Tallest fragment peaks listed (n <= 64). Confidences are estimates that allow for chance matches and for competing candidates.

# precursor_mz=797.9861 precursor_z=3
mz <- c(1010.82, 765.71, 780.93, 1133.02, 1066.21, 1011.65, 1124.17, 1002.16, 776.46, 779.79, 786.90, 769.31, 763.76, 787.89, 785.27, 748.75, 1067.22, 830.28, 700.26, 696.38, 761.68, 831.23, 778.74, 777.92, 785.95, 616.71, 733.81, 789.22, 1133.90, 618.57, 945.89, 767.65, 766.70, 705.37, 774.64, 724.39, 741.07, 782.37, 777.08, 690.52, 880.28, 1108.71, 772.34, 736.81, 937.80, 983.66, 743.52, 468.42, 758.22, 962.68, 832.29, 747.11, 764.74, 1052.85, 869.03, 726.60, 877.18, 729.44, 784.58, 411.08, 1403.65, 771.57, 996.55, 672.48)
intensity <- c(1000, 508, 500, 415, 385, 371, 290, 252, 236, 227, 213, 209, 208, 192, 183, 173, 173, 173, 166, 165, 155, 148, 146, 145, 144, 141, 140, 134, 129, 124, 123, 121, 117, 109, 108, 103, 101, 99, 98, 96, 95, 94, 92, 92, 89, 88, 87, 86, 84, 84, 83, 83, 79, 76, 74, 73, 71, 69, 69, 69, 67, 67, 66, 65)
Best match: KDEPPADDDDDEDDSDVKEDK (0.90)
Modified residues: none | Elemental formula: C94H142N24O49 | Theoretical neutral mass: 2390.9357 Da | Explained intensity: 24% | Measured neutral mass: 2390.936 Da
Peak annotations: 411.08 (y(7)^2), 468.42 (y(8)^2), 618.57 (y(5)), 705.37 (y(12)^2), 729.44 (b(13)^2), 777.92 (b(14)-H2O^2), 786.90 (b(14)^2), 830.28 (b(15)^2), 869.03 (y(15)-H2O^2), 937.80 (b(17)^2), 1010.82 (y(18)^2), 1066.21 (b(19)^2)

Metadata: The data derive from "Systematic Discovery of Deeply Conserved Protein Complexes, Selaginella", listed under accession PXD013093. Taxonomy: Selaginella moellendorffii. The sample: run type: fraction series; material: green tissue; extract: native protein extract, size exclusion chromatography; fraction: SEC fraction 23. The digesting enzyme was trypsin. The instrument in this experiment was Orbitrap Fusion Lumos. Fragment tolerance: 0.5 m/z.